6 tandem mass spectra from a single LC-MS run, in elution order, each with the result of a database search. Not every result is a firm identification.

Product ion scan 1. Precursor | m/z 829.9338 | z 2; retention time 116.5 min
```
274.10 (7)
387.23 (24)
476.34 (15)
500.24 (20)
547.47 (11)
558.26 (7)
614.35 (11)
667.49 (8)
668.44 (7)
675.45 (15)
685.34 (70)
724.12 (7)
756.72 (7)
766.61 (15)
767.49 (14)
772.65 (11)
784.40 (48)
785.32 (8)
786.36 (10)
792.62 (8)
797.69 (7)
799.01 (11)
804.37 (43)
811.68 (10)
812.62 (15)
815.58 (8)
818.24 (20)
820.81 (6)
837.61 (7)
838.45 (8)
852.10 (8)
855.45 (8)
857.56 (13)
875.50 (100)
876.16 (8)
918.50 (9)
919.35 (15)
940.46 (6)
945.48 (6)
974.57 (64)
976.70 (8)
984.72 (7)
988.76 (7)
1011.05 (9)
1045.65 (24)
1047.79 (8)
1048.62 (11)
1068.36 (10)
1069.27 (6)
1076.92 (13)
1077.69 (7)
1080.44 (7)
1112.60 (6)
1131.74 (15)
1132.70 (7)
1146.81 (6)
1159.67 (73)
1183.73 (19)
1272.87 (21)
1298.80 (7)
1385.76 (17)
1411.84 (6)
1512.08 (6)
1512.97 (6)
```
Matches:
- [Carbamidomethyl]-TDLINAVAEQADLTK (prob. 65%)
- TD[Carbamidomethyl]LINAVAEQADLTK (prob. 5%)
Peak identities for the first candidate:
```
274.10 (7) b2
387.23 (24) b3
476.34 (15) y4
500.24 (20) b4
547.47 (11) y5
558.26 (7) none
614.35 (11) b5
667.49 (8) b6-H2O
668.44 (7) none
675.45 (15) y6
685.34 (70) b6
724.12 (7) none
756.72 (7) none
766.61 (15) b7-H2O
767.49 (14) none
772.65 (11) none
784.40 (48) b7
785.32 (8) b7 M+1
786.36 (10) y7-H2O
792.62 (8) none
797.69 (7) none
799.01 (11) none
804.37 (43) y7
811.68 (10) none
812.62 (15) none
815.58 (8) none
818.24 (20) none
820.81 (6) none
837.61 (7) b8-H2O
838.45 (8) b8-NH3
852.10 (8) none
855.45 (8) b8
857.56 (13) y8-H2O
875.50 (100) y8
876.16 (8) none
918.50 (9) none
919.35 (15) none
940.46 (6) none
945.48 (6) none
974.57 (64) y9
976.70 (8) none
984.72 (7) b9
988.76 (7) none
1011.05 (9) none
1045.65 (24) y10
1047.79 (8) none
1048.62 (11) none
1068.36 (10) none
1069.27 (6) none
1076.92 (13) none
1077.69 (7) none
1080.44 (7) none
1112.60 (6) b10
1131.74 (15) none
1132.70 (7) none
1146.81 (6) none
1159.67 (73) y11
1183.73 (19) b11
1272.87 (21) y12
1298.80 (7) b12
1385.76 (17) y13
1411.84 (6) b13
1512.08 (6) none
1512.97 (6) none
```

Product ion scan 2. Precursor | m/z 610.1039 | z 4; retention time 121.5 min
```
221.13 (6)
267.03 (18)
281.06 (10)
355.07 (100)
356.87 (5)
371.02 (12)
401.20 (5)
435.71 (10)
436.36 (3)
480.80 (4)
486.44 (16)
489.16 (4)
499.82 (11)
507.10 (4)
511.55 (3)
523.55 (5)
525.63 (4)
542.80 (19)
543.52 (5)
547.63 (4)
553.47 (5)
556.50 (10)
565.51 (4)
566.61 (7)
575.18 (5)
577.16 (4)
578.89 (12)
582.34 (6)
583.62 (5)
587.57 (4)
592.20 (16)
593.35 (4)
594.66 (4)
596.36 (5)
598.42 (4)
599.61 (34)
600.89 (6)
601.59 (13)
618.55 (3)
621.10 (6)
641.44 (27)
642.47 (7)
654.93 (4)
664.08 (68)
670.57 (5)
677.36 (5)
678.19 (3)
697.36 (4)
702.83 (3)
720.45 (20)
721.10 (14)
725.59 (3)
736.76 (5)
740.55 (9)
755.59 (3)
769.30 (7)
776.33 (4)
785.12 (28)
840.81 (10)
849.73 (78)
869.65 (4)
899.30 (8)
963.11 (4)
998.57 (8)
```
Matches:
- KVLDNAVEELELITGQKPLVTK (prob. 90%)
Explained intensity: 49%; Bonds covered: 8 of 21
Peak identities:
```
221.13 (6) none
267.03 (18) none
281.06 (10) none
355.07 (100) none
356.87 (5) none
371.02 (12) b7^2+
401.20 (5) none
435.71 (10) b8^2+ or y8^2+
436.36 (3) none
480.80 (4) none
486.44 (16) y9^2+
489.16 (4) none
499.82 (11) b9^2+
507.10 (4) none
511.55 (3) none
523.55 (5) none
525.63 (4) none
542.80 (19) y10^2+
543.52 (5) none
547.63 (4) none
553.47 (5) none
556.50 (10) b10^2+
565.51 (4) none
566.61 (7) none
575.18 (5) none
577.16 (4) none
578.89 (12) none
582.34 (6) none
583.62 (5) none
587.57 (4) none
592.20 (16) none
593.35 (4) none
594.66 (4) none
596.36 (5) none
598.42 (4) none
599.61 (34) y11^2+
600.89 (6) none
601.59 (13) none
618.55 (3) none
621.10 (6) b11^2+
641.44 (27) b6
642.47 (7) b6 M+1
654.93 (4) none
664.08 (68) y12^2+
670.57 (5) none
677.36 (5) none
678.19 (3) none
697.36 (4) none
702.83 (3) none
720.45 (20) y13^2+
721.10 (14) none
725.59 (3) none
736.76 (5) none
740.55 (9) b7
755.59 (3) none
769.30 (7) none
776.33 (4) none
785.12 (28) none
840.81 (10) y15-H2O^2+
849.73 (78) y15^2+
869.65 (4) b8
899.30 (8) y16^2+
963.11 (4) none
998.57 (8) b9
```

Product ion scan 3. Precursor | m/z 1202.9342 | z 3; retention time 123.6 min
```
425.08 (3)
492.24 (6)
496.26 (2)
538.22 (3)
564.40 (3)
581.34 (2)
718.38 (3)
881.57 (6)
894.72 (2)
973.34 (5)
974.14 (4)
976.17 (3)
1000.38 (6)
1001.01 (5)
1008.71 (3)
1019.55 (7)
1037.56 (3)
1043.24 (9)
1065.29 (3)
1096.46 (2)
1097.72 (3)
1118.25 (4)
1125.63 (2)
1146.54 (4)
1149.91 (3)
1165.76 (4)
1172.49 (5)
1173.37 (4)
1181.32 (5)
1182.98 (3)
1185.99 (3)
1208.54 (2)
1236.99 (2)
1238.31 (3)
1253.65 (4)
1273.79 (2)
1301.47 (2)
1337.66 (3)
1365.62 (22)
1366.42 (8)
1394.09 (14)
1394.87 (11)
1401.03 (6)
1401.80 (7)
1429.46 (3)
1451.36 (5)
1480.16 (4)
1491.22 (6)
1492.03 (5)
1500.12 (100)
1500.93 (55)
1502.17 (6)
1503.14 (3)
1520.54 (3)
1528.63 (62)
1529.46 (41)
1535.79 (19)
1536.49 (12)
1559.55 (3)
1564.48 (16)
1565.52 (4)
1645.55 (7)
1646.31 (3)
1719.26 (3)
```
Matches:
- [Carbamidomethyl]-LGFYAPTAGQEASQLASQYALEKEDYILPGYR (prob. 50%)
- LGFYAPTAGQE[Carbamidomethyl]ASQLASQYALEKEDYILPGYR (prob. 5%)
Peak identities for the first candidate:
```
425.08 (3) none
492.24 (6) y4
496.26 (2) none
538.22 (3) b4
564.40 (3) none
581.34 (2) none
718.38 (3) y6
881.57 (6) y7
894.72 (2) none
973.34 (5) none
974.14 (4) none
976.17 (3) none
1000.38 (6) none
1001.01 (5) none
1008.71 (3) y17^2+
1019.55 (7) none
1037.56 (3) none
1043.24 (9) none
1065.29 (3) y18^2+
1096.46 (2) none
1097.72 (3) none
1118.25 (4) none
1125.63 (2) y9
1146.54 (4) none
1149.91 (3) none
1165.76 (4) none
1172.49 (5) none
1173.37 (4) none
1181.32 (5) none
1182.98 (3) none
1185.99 (3) none
1208.54 (2) none
1236.99 (2) none
1238.31 (3) none
1253.65 (4) y10
1273.79 (2) none
1301.47 (2) none
1337.66 (3) none
1365.62 (22) y24^2+ or y11-NH3
1366.42 (8) none
1394.09 (14) none
1394.87 (11) none
1401.03 (6) none
1401.80 (7) none
1429.46 (3) none
1451.36 (5) y26^2+
1480.16 (4) none
1491.22 (6) none
1492.03 (5) none
1500.12 (100) y27^2+
1500.93 (55) none
1502.17 (6) none
1503.14 (3) none
1520.54 (3) none
1528.63 (62) none
1529.46 (41) none
1535.79 (19) none
1536.49 (12) none
1559.55 (3) none
1564.48 (16) none
1565.52 (4) none
1645.55 (7) none
1646.31 (3) none
1719.26 (3) none
```

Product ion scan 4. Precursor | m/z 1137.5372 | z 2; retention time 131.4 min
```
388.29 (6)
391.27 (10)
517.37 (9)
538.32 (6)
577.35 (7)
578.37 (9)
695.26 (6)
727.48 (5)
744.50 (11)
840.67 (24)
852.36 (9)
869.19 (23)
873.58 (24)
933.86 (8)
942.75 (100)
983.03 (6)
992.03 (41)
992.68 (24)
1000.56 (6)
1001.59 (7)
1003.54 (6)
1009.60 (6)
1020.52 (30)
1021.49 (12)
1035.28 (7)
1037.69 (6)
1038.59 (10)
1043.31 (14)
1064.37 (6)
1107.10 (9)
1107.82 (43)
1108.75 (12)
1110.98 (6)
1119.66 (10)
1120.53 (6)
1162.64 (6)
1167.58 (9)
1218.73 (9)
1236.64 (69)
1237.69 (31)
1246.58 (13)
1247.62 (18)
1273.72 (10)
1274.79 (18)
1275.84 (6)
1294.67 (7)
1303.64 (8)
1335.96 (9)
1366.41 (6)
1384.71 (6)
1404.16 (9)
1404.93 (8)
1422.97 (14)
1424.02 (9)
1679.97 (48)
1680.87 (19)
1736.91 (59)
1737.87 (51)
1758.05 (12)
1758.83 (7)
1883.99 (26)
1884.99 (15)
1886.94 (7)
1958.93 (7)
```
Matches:
- [Carbamidomethyl]-SFVFGPC[Carbamidomethyl]SVESFEQVEAVAK (prob. 45%)
Peak identities:
```
388.29 (6) y4
391.27 (10) b3
517.37 (9) y5
538.32 (6) b4
577.35 (7) b5-H2O
578.37 (9) b5-NH3
695.26 (6) none
727.48 (5) y7-NH3
744.50 (11) y7
840.67 (24) y15^2+
852.36 (9) b7
869.19 (23) y16^2+
873.58 (24) y8
933.86 (8) none
942.75 (100) y17^2+
983.03 (6) y18-H2O^2+
992.03 (41) y18^2+
992.68 (24) none
1000.56 (6) none
1001.59 (7) none
1003.54 (6) y9-NH3
1009.60 (6) none
1020.52 (30) y9 or b9-H2O
1021.49 (12) none
1035.28 (7) none
1037.69 (6) none
1038.59 (10) b9
1043.31 (14) none
1064.37 (6) none
1107.10 (9) none
1107.82 (43) y10
1108.75 (12) y10 M+1
1110.98 (6) none
1119.66 (10) none
1120.53 (6) none
1162.64 (6) none
1167.58 (9) b10
1218.73 (9) y11-H2O
1236.64 (69) y11
1237.69 (31) y11 M+1
1246.58 (13) none
1247.62 (18) none
1273.72 (10) none
1274.79 (18) none
1275.84 (6) none
1294.67 (7) none
1303.64 (8) none
1335.96 (9) y12
1366.41 (6) none
1384.71 (6) b12-NH3
1404.16 (9) none
1404.93 (8) none
1422.97 (14) y13
1424.02 (9) y13 M+1
1679.97 (48) y15
1680.87 (19) y15 M+1
1736.91 (59) y16
1737.87 (51) y16 M+1
1758.05 (12) b15
1758.83 (7) none
1883.99 (26) y17
1884.99 (15) y17 M+1
1886.94 (7) b16
1958.93 (7) none
```

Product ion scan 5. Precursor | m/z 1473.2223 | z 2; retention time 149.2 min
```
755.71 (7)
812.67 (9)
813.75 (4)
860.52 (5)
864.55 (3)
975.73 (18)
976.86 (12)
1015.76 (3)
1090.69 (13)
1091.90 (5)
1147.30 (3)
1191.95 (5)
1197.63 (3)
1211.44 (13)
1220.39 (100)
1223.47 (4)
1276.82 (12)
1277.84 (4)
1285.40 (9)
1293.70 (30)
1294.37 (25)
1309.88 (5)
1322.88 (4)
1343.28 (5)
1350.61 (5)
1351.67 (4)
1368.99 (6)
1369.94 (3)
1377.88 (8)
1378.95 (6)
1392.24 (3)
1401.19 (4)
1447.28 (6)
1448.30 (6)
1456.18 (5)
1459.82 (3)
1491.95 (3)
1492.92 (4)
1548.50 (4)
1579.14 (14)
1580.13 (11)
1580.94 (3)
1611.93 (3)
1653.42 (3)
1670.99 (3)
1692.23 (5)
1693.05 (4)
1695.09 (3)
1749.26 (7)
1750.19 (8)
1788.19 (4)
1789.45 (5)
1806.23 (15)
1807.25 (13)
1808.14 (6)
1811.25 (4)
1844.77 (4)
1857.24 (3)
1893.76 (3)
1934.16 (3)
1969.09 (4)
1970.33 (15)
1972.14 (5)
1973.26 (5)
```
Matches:
- [Carbamidomethyl]-GFVFPGSDIYGGLSNTWDYGPLGVELK (prob. 55%)
Peak identities:
```
755.71 (7) y7
812.67 (9) y8
813.75 (4) y8 M+1
860.52 (5) none
864.55 (3) b8
975.73 (18) y9
976.86 (12) y9 M+1
1015.76 (3) none
1090.69 (13) y10
1091.90 (5) none
1147.30 (3) none
1191.95 (5) none
1197.63 (3) b11
1211.44 (13) none
1220.39 (100) none
1223.47 (4) none
1276.82 (12) y11
1277.84 (4) y11 M+1
1285.40 (9) none
1293.70 (30) none
1294.37 (25) none
1309.88 (5) none
1322.88 (4) none
1343.28 (5) none
1350.61 (5) none
1351.67 (4) none
1368.99 (6) none
1369.94 (3) none
1377.88 (8) y12
1378.95 (6) y12 M+1
1392.24 (3) none
1401.19 (4) none
1447.28 (6) none
1448.30 (6) none
1456.18 (5) none
1459.82 (3) none
1491.95 (3) y13
1492.92 (4) none
1548.50 (4) none
1579.14 (14) y14
1580.13 (11) y14 M+1
1580.94 (3) none
1611.93 (3) none
1653.42 (3) none
1670.99 (3) none
1692.23 (5) none
1693.05 (4) none
1695.09 (3) none
1749.26 (7) none
1750.19 (8) none
1788.19 (4) y17-H2O
1789.45 (5) none
1806.23 (15) y17
1807.25 (13) y17 M+1
1808.14 (6) none
1811.25 (4) none
1844.77 (4) none
1857.24 (3) none
1893.76 (3) none
1934.16 (3) none
1969.09 (4) y18
1970.33 (15) none
1972.14 (5) none
1973.26 (5) none
```

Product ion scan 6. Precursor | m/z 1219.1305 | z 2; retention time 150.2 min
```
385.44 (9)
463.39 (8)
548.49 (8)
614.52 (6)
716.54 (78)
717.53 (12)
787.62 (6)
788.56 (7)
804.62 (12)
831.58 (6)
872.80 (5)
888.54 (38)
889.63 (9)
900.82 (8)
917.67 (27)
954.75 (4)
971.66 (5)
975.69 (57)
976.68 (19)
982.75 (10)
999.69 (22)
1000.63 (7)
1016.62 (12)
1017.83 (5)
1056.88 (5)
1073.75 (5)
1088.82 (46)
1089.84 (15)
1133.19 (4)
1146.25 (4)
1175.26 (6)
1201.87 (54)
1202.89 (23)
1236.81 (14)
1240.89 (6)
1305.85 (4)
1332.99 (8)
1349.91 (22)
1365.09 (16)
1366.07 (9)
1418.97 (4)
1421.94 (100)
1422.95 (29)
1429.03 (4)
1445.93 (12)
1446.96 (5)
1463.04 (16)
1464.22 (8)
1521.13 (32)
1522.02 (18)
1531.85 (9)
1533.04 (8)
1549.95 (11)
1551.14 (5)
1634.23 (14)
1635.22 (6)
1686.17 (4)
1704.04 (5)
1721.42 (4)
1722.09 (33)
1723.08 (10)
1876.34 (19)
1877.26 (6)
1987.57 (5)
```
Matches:
- [Carbamidomethyl]-GYNAVNQIVGYLLSGDPAYIPR (prob. 60%)
Peak identities:
```
385.44 (9) y3
463.39 (8) b4
548.49 (8) y4
614.52 (6) none
716.54 (78) y6
717.53 (12) y6 M+1
787.62 (6) b7-NH3
788.56 (7) none
804.62 (12) b7
831.58 (6) y7
872.80 (5) y16-H2O^2+
888.54 (38) y8
889.63 (9) none
900.82 (8) b8-NH3
917.67 (27) b8
954.75 (4) none
971.66 (5) none
975.69 (57) y9
976.68 (19) y9 M+1
982.75 (10) none
999.69 (22) b9-NH3
1000.63 (7) b9-NH3 M+1
1016.62 (12) b9
1017.83 (5) none
1056.88 (5) b10-NH3
1073.75 (5) b10
1088.82 (46) y10
1089.84 (15) y10 M+1
1133.19 (4) none
1146.25 (4) none
1175.26 (6) none
1201.87 (54) y11
1202.89 (23) y11 M+1
1236.81 (14) b11
1240.89 (6) none
1305.85 (4) none
1332.99 (8) b12-NH3
1349.91 (22) b12
1365.09 (16) y12
1366.07 (9) y12 M+1
1418.97 (4) none
1421.94 (100) y13
1422.95 (29) y13 M+1
1429.03 (4) none
1445.93 (12) b13-NH3
1446.96 (5) b13-NH3 M+1
1463.04 (16) b13
1464.22 (8) b13 M+1
1521.13 (32) y14
1522.02 (18) y14 M+1
1531.85 (9) none
1533.04 (8) none
1549.95 (11) b14
1551.14 (5) b14 M+1
1634.23 (14) y15
1635.22 (6) y15 M+1
1686.17 (4) none
1704.04 (5) b16-H2O
1721.42 (4) none
1722.09 (33) b16
1723.08 (10) b16 M+1
1876.34 (19) y17
1877.26 (6) y17 M+1
1987.57 (5) none
```

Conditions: The sample was obtained from Staphylococcus aureus subsp. aureus str. Newman. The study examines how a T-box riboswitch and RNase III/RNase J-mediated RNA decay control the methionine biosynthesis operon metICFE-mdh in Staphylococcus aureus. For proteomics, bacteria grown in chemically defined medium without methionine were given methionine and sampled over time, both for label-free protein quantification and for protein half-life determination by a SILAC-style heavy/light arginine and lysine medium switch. Protein cleavage by trypsin. For these spectra the fragmentation method was CID. Fragment m/z values are accurate only to about 0.5.